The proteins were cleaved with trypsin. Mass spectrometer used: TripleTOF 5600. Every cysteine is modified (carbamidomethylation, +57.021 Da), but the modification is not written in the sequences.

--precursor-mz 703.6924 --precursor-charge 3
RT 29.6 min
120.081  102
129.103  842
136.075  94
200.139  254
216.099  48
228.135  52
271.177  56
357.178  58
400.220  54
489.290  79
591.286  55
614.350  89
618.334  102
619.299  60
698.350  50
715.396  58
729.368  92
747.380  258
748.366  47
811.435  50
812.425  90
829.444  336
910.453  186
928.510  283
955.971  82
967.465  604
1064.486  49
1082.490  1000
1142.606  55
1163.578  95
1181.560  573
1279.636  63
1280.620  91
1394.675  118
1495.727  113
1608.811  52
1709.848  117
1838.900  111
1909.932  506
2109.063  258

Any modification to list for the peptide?
No, none.

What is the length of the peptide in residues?
18 residues long.

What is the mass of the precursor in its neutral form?
Multiplying (m/z − 1.00728) by 3 gives a neutral mass of 2108.055 Da.

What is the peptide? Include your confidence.
AKAETITNVVDGYEERWK
Chance of being right: 99%

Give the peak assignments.
489.290 is y3; 618.334 is y4; 747.380 is y5; 910.453 is y6; 967.465 is y7; 1082.490 is y8; 1181.560 is y9; 591.286 is y9^2; 1280.620 is y10; 1394.675 is y11; 1495.727 is y12; 748.366 is y12^2; 1608.811 is y13; 1709.848 is y14; 1838.900 is y15; 1909.932 is y16; 200.139 is b2; 271.177 is b3; 400.220 is b4; 614.350 is b6; 715.396 is b7; 829.444 is b8; 928.510 is b9; 1142.606 is b11; 129.103 is y1-H2O; 729.368 is y5-H2O; 1064.486 is y8-H2O; 811.435 is b8-H2O; 812.425 is b8-NH3; 2109.063 is precursor; 216.099 is internal TN; 136.075 is Imm-Y

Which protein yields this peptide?
Protein SIEVE ELEMENT OCCLUSION B (E6C27_scaffold501G001880, A0A5A7V141), residues 629 to 646.

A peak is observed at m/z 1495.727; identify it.
m/z 1495.727 is due to y12, that is, the last 12 residues (TNVVDGYEERWK), charge 1+.

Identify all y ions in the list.
y3, y4, y5, y6, y7, y8, y9, y10, y11, y12, y13, y14, y15 and y16.

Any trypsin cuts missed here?
The chain stayed uncut after K2 and R16, which makes 2.